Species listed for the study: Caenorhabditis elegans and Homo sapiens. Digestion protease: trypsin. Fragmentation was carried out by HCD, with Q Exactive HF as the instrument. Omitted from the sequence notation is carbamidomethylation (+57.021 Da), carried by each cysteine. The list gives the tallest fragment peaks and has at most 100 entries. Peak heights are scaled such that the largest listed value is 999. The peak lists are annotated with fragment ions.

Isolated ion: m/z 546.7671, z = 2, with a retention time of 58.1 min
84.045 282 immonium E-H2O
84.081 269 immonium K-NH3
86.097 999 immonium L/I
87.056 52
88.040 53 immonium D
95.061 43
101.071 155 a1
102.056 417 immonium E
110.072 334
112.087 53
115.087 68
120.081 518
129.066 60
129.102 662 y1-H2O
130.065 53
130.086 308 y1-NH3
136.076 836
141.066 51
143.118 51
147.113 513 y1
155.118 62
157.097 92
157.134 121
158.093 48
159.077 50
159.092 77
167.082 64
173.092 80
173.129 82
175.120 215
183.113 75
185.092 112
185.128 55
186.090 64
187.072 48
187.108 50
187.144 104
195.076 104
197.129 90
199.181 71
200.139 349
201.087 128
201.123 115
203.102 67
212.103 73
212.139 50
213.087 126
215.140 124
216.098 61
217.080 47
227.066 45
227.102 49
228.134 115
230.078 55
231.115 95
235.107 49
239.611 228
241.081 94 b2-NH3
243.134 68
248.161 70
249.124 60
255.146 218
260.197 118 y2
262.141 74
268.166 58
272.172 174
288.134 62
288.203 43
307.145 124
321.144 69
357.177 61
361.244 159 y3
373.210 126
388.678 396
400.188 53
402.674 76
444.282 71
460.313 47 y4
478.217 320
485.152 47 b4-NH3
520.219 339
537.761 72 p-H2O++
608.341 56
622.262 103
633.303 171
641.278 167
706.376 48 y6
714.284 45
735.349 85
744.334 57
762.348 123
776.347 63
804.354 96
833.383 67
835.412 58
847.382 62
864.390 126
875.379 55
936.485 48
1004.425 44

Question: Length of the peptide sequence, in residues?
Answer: It contains 9 residues.

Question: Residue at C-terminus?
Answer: Lysine (K)

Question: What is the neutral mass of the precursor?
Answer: Mass (neutral) 1091.520 Da, computed as (m/z − 1.00728) × 2.

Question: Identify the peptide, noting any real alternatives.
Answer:
* QEEDMVTLK [99%]

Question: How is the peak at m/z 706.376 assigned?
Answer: The peak at m/z 706.376 belongs to y6, i.e. the last 6 residues (DMVTLK), charge 1+.

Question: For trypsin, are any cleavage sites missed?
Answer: Zero missed sites.